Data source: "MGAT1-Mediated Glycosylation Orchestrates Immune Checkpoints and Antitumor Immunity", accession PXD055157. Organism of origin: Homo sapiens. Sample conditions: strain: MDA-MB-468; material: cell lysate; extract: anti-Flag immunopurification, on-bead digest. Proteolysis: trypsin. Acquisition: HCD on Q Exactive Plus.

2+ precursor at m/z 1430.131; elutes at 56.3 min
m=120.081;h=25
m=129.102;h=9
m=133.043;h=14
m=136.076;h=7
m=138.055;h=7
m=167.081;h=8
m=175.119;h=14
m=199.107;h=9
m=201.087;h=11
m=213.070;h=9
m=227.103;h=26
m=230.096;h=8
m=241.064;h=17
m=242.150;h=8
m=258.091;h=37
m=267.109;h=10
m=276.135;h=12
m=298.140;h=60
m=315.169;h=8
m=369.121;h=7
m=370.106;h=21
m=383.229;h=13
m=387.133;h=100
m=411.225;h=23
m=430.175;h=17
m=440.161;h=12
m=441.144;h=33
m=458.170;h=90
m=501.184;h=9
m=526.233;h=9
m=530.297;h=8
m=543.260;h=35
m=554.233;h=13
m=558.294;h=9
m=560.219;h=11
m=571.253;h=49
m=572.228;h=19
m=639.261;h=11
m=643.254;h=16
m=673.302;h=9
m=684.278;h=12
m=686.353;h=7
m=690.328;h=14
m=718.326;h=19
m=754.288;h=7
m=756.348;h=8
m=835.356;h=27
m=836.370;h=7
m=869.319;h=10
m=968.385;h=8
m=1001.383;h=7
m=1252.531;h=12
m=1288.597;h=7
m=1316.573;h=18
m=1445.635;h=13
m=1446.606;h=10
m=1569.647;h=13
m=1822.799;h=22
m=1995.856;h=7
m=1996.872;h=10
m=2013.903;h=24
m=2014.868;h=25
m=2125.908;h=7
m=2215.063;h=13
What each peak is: 835.356 [y7], 1252.531 [y11], 1569.647 [y14], 258.091 [b2], 387.133 [b3], 458.170 [b4], 571.253 [b5], 718.326 [b6], 1995.856 [y18-H2O], 1996.872 [y18-NH3], 369.121 [b3-H2O], 440.161 [b4-H2O], 133.043 [a1], 230.096 [a2], 430.175 [a4], 543.260 [a5], 690.328 [a6], 199.107 [int. PE-CO], 201.087 [int. EA], 227.103 [int. PE], 267.109 [int. HE], 276.135 [int. FQ], 298.140 [int. PEA], 411.225 [int. PEAL], 558.294 [int. PEALF], 686.353 [int. PEALFQ], 120.081 [immonium F]
Sequence: C(cam)PEALFQPSFLGMESC(cam)GIHETTFNS
Conf.: 90%
Elemental formula: C124H183N31O41S3 | Theoretical neutral mass: 2858.2350 Da | Backbone bonds with an ion: 8 of 24 | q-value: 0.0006